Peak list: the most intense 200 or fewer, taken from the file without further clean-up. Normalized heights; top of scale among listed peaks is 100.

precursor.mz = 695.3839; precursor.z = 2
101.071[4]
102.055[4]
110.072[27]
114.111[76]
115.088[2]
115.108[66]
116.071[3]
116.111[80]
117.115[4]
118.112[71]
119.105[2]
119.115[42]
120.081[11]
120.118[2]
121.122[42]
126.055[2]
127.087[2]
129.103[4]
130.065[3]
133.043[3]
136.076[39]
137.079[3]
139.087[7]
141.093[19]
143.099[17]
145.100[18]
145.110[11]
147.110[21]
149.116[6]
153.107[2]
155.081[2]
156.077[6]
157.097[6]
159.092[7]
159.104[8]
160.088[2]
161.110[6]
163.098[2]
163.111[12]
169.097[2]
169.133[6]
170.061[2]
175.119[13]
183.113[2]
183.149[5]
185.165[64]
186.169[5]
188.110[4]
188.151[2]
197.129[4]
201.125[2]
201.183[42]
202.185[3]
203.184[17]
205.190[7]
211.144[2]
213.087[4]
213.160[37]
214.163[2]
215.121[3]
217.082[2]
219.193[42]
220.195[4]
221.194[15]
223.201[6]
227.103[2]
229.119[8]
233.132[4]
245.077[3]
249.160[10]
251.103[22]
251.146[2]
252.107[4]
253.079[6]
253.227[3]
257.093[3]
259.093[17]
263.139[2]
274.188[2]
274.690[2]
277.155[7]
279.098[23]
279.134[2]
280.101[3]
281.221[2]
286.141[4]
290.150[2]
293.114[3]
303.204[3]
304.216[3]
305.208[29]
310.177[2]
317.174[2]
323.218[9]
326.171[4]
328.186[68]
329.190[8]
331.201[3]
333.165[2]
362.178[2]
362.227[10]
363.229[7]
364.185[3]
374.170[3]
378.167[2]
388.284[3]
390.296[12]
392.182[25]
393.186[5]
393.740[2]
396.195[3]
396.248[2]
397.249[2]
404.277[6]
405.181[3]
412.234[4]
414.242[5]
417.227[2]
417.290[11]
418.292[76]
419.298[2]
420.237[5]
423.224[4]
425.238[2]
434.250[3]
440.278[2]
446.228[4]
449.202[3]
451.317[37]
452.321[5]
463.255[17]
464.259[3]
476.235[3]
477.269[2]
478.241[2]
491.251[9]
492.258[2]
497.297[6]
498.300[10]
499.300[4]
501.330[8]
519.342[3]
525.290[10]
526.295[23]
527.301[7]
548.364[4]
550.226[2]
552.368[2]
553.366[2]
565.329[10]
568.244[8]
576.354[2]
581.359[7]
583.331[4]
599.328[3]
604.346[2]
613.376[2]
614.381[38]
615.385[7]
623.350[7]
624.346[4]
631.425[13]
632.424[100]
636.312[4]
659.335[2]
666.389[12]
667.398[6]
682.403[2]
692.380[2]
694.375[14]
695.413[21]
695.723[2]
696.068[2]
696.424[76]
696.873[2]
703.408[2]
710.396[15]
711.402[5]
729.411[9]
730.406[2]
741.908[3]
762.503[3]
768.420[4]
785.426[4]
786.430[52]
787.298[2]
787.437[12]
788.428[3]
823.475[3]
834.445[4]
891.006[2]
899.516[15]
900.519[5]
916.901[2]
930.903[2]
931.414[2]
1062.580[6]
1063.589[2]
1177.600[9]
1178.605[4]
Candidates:
1. VIDYLGDYK[+304.2054] (near certain, 99%)
Molecular formula: C58[13C]7H100N13[15N]O19; Mass error: +2.7 ppm; Bond coverage: 7 of 8; Stretches of unproven order: V1-I2
Peak assignments:
y1: 451.317
y2: 614.381
y3: 729.411
y4: 786.430
y5: 899.516
y6: 1062.580
y7: 1177.600
b2: 213.160
b3: 328.186
b4: 491.251
y3-18: 711.402
y4-18: 768.420
b3-18: 310.177
a2: 185.165
a4: 463.255
int(LGD): 286.141
int(IDY): 392.182
int(DYLG): 449.202
immonium Y: 136.076
reporter ion: 114.111
reporter ion: 115.108
reporter ion: 116.111
reporter ion: 117.115
reporter ion: 118.112
reporter ion: 119.105
reporter ion: 119.115
reporter ion: 120.118
reporter ion: 121.122
immonium Y M+1: 137.079
a2 M+1: 186.169
b2 M+1: 214.163
b3 M+1: 329.190
int(IDY) M+1: 393.186
y1 M+1: 452.321
a4 M+1: 464.259
b4 M+1: 492.258
y2 M+1: 615.385
y4 M+1: 787.437
y5 M+1: 900.519
y6 M+1: 1063.589
y7 M+1: 1178.605

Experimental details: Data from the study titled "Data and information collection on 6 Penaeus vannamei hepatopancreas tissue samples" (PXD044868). The analysed material came from Penaeus vannamei. The sample: material: hepatopancreas; treatment: white spot syndrome virus infection; time: 12 h post infection. Protease used: trypsin. Instrument | Q Exactive HF.